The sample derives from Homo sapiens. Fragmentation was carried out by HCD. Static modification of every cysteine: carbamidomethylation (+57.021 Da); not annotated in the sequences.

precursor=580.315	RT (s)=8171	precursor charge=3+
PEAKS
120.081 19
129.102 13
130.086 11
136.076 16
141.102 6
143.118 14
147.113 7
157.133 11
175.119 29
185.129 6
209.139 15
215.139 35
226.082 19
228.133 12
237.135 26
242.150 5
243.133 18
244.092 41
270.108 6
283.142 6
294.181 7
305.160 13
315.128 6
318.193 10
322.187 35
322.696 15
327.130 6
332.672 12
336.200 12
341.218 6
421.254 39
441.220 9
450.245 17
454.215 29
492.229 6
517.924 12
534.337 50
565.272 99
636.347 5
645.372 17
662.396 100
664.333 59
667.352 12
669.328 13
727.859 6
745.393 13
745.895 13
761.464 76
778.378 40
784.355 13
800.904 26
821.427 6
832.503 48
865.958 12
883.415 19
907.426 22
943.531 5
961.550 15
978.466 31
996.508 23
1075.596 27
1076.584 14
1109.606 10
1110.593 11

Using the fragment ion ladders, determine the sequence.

A precursor at m/z 580.315 with charge 3+ means a neutral mass of 1737.923 Da.

From a start of water plus a proton (19.018), the y ions read from the C-terminal end:
y1 175.119: +156.101 = R
y2 322.187: +147.068 = F
y3 421.254: +99.067 = V
y4 534.337: +113.083 = L/I
y5 662.396: +128.059 = Q
y6 761.464: +99.068 = V
y7 832.503: +71.039 = A
y8 961.550: +129.047 = E
y9 1075.596: +114.046 = N
Beyond the last y ion, up to the whole peptide (MH+): 663.33 = unidentified residues

The b series goes from the N-terminus, and its starting value is a proton (1.007):
b2 237.135: +236.128 = a gap (could be H + V, in either order)
b3 336.200: +99.065 = V
b4 450.245: +114.045 = N
b5 565.272: +115.027 = D
b6 664.333: +99.061 = V
b7 778.378: +114.045 = N
b8 907.426: +129.048 = E
b9 978.466: +71.040 = A

So far the sequence reads <gap 236.128>VNDVNEAVQLVFR, with masses in place of the unread parts. Mass does not tell L from I, so L stands for either.

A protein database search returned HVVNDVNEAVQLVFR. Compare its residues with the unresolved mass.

HV weighs 236.127, for the gap of 236.128.
Calculated mass 1737.916 Da; observed 1737.923 Da.

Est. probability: 0.99
Matched peaks: {"F immonium": 120.08, "y1+": 175.12, "a2+": 209.14, "int NE-H2O": 226.08, "int VQ": 228.13, "b2+": 237.14, "int QL": 242.15, "int NE": 244.09, "b5++": 283.14, "y2-NH3+": 305.16, "int NEA": 315.13, "b3-H2O+": 318.19, "y2+": 322.19, "b6++": 332.67, "b3+": 336.20, "int VQL": 341.22, "y3+": 421.25, "b4+": 450.25, "b8++": 454.22, "y4+": 534.34, "b5+": 565.27, "y11-H2O++": 636.35, "y5-NH3+": 645.37, "y5+": 662.40, "b6+": 664.33, "y6+": 761.46, "b7+": 778.38, "y7+": 832.50, "b8+": 907.43, "y8-H2O+": 943.53, "y8+": 961.55, "b9+": 978.47, "y9+": 1075.60}